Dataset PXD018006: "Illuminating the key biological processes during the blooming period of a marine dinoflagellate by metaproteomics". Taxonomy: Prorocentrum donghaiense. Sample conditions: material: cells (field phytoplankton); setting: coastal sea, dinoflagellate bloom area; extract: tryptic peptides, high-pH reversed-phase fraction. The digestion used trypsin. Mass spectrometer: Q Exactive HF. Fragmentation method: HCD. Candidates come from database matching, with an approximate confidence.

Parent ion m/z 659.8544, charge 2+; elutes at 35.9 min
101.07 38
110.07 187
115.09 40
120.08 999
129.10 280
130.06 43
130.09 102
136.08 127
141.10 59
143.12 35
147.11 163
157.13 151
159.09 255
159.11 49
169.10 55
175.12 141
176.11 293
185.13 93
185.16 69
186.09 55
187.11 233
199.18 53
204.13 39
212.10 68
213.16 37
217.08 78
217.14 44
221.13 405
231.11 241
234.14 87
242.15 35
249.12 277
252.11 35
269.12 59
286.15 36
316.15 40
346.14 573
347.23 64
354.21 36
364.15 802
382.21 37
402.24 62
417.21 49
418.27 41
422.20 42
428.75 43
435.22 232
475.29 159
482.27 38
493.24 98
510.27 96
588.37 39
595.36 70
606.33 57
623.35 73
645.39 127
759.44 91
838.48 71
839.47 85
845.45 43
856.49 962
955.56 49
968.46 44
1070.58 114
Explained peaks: 120.08: Imm-F | 129.10: y(1)-H2O | 130.09: y(1)-NH3 | 147.11: y(1) | 157.13: int(AL-CO) | 185.13: int(AL) | 212.10: int(PN) | 217.08: int(TD) | 221.13: a(2) | 231.11: b(2)-H2O | 234.14: y(2) | 242.15: int(LGA) | 249.12: b(2) | 269.12: int(PNG) | 346.14: b(3)-H2O | 347.23: y(3) | 364.15: b(3) | 382.21: int(PNGL) | 418.27: y(4) | 428.75: y(9) 2+ | 475.29: y(5) | 510.27: int(PNGLGA) | 588.37: y(6) | 645.39: y(7) | 759.44: y(8) | 838.48: y(9)-H2O | 839.47: y(9)-NH3 | 856.49: y(9) | 955.56: y(10) | 1070.58: y(11)
Putative peptide: FTDVPNGLGALSK
Certainty: 99%
Formula: C59H95N15O19; Theoretical neutral mass: 1317.6929 Da; Mass error: +1.0 ppm; Share of listed intensity explained: 69%; Cleavages seen: 11 of 12; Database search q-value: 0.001; Protein: Uncharacterized protein (PCOR1329_LOCUS28592, A0ABN9SEK4); Measured neutral mass: 1317.694 Da